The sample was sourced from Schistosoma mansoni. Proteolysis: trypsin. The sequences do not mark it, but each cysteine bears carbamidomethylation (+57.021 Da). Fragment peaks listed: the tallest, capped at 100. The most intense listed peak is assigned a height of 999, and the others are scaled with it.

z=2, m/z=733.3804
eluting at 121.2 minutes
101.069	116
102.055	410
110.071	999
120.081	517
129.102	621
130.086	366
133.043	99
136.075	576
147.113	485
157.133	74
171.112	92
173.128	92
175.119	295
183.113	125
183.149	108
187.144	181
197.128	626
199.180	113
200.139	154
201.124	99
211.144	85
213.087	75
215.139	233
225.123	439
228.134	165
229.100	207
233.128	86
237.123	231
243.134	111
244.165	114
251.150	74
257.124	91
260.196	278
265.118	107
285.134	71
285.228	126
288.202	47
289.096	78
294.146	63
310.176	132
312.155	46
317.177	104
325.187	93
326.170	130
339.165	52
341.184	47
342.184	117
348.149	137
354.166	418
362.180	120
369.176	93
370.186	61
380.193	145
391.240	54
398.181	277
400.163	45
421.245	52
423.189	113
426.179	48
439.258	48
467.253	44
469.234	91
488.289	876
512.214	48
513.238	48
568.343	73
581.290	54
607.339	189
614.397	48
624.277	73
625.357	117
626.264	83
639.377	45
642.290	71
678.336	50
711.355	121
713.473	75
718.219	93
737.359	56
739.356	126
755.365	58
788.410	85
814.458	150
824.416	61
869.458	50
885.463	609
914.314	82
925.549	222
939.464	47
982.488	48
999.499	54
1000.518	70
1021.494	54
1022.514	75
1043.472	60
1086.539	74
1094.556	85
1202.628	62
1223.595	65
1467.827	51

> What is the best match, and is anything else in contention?
[Gln->pyro-Glu]-QLELNPYHPMIK
Reliability: 99%

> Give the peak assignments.
102.055  E immonium
110.071  H immonium
129.102  y1-H2O
130.086  y1-NH3
136.075  Y immonium
147.113  y1
197.128  a2
200.139  internal-LN-CO
215.139  internal-LE-CO
225.123  b2
228.134  internal-LN
229.100  internal-PM
243.134  internal-LE
260.196  y2
325.187  internal-LNP
326.170  a3
342.184  internal-PMI
354.166  b3
391.240  y3
398.181  internal-PYH
467.253  b4
488.289  y4
581.290  b5
739.356  internal-PYHPMI
788.410  y6
885.463  y7
982.488  y8-NH3
999.499  y8

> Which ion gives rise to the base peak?
The peak at m/z 110.071 is the ion H immonium, which here means the immonium ion of histidine.

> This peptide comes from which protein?
Putative heat shock protein (A0A3Q0KHG3), residues 620 to 631 (shared; other genes: 1).

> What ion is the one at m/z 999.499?
It is y8 at m/z 999.499: the last 8 residues (NPYHPMIK), charge 1+.

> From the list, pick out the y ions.
y1, y2, y3, y4, y6, y7 and y8.